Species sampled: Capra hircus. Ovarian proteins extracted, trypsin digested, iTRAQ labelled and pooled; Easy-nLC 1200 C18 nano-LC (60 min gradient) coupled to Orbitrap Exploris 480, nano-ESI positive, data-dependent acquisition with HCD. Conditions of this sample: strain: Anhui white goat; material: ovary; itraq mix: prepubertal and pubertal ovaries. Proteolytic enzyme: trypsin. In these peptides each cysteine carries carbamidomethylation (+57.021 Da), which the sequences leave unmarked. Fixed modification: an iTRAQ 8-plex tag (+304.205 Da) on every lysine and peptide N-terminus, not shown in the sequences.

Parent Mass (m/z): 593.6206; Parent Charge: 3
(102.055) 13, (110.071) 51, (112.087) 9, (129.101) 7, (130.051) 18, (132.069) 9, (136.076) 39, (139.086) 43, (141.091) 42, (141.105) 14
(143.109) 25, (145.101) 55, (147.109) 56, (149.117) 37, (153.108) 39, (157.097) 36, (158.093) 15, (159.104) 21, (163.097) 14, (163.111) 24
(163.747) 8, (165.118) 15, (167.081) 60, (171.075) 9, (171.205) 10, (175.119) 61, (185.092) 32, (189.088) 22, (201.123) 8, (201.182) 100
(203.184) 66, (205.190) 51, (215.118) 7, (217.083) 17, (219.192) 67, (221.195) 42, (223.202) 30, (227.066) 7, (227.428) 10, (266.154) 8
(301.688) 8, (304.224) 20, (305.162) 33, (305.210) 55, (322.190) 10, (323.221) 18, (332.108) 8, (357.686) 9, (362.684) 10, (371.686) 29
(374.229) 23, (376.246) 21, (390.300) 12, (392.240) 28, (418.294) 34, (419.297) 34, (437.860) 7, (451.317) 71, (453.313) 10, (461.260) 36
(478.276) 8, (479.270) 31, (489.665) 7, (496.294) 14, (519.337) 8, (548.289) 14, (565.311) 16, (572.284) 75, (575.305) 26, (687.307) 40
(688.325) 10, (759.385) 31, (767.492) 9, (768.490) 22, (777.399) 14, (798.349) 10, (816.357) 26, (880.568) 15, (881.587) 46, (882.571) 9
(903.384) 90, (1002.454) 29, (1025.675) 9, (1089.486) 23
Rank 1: SSNPSVSEDSYFR (prob. 99%)
Modified residues: only the fixed ones; Elemental formula: C69[13C]7H115N20[15N]O28; Precursor mass error: -1.5 ppm; Explained intensity: 29%; Source protein: SURP and G-patch domain containing 2 (SUGP2, A0A452DM17); Position in protein: 91-103; Taxon: Capra hircus; Order taken from the database: N3-P4, S10-Y11
Assigned peaks:
immonium E: 102.055
immonium R-NH3: 112.087
immonium Y: 136.076
y1-NH3: 158.093
y1: 175.119
y2-NH3: 305.162
y2: 322.190
internal SED: 332.108
b1: 392.240
b2-H2O: 461.260
b2: 479.270
y4: 572.284
b3-H2O: 575.305
y5: 687.307
b5-H2O: 759.385
b5: 777.399
y6-H2O: 798.349
y6: 816.357
y7: 903.384
y8: 1002.454
y9: 1089.486